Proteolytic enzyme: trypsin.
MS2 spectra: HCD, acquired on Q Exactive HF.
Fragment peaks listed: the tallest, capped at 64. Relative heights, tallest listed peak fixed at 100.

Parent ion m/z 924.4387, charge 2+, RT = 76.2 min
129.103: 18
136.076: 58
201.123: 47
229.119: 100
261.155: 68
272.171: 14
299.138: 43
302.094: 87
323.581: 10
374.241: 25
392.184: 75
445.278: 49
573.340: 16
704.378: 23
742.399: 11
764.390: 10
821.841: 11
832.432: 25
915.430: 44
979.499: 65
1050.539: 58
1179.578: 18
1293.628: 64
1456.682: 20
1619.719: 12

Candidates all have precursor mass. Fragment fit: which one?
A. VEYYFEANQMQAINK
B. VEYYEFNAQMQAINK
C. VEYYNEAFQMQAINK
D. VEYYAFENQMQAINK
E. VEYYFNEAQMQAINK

Candidate C: VEYYNEAFQMQAINK.

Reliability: firm
Labelled peaks:
  229.119 b2
  392.184 b3
  261.155 y2
  979.499 y8
  1293.628 y11
  136.076 Imm-Y
  1050.539 y9
  445.278 y4
  201.123 a2
  915.430 prec-18(2+)
  832.432 y7
  374.241 y3
  704.378 y6
  1456.682 y12
  129.103 y1-18
  1179.578 y10
  573.340 y5